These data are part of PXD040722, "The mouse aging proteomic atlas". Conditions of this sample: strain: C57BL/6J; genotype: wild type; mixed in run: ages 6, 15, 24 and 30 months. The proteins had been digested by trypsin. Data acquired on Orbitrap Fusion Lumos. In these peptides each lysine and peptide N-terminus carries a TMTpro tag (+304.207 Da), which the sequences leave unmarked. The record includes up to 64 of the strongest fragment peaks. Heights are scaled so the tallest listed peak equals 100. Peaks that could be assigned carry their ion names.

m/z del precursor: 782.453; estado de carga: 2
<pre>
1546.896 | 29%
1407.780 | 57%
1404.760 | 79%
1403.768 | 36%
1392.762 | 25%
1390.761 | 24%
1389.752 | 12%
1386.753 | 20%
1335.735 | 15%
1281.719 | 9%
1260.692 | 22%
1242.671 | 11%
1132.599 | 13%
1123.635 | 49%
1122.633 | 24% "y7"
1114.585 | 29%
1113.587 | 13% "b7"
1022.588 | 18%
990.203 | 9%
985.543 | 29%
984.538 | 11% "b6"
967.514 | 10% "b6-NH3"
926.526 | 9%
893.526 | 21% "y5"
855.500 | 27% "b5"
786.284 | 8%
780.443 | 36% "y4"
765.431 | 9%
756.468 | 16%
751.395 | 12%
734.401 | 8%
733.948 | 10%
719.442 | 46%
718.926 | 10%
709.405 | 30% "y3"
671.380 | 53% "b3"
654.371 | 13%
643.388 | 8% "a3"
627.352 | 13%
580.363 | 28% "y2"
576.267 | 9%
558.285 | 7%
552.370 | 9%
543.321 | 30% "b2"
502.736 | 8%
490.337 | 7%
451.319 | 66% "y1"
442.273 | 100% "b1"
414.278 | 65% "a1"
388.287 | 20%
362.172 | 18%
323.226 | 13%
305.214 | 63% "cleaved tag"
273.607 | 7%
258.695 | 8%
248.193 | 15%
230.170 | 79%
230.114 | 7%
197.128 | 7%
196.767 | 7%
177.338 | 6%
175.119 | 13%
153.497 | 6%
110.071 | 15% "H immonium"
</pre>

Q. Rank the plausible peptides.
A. HTQLAEEK
Probability correct: 99%
Other possibilities: n/a

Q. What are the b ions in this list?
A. b1, b2, b3, b5, b6 and b7.

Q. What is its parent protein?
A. Myosin-11 (Myh11, O08638), residues 882 to 889.